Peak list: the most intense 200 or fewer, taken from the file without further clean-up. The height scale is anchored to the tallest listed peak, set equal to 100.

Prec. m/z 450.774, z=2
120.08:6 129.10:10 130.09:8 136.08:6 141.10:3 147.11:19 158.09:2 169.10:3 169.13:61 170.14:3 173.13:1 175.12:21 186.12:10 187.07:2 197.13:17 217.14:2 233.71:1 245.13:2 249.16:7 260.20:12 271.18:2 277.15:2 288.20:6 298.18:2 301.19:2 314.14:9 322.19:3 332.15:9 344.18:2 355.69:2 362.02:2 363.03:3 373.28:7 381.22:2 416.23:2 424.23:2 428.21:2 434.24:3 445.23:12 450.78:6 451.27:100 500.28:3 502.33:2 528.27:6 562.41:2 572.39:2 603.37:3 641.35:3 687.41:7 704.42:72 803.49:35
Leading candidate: PVTTELLK - firm
Elemental formula: C41H73N9O13 | Matched intensity: 57% | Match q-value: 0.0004 | Protein match: Importin-7 isoform X1 (LOC113508374, A0A7E5X1V3) | Residues: 543-550 | Observed mass: 899.533 Da | Stretches of unproven order: none
Matched peaks: 129.10 y1-H2O, 130.09 y1-NH3, 147.11 y1, 169.13 a2, 170.14 a2+i, 197.13 b2, 260.20 y2, 298.18 b3, 314.14 int(TTE-H2O), 332.15 int(TTE), 373.28 y3, 445.23 int(TTEL), 502.33 y4, 528.27 b5, 603.37 y5, 641.35 b6, 704.42 y6, 803.49 y7

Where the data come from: The study covers Spodoptera frugiperda and Trichoplusia ni. The sample: strain: High Five; material: cells; extract: tryptic peptides, high pH reversed-phase prefractionated; method: MaxQuant Andromeda peak list, HCD FTMS. Digested with trypsin. Where isotope peaks gave a fragment's charge, it was converted to its singly charged m/z.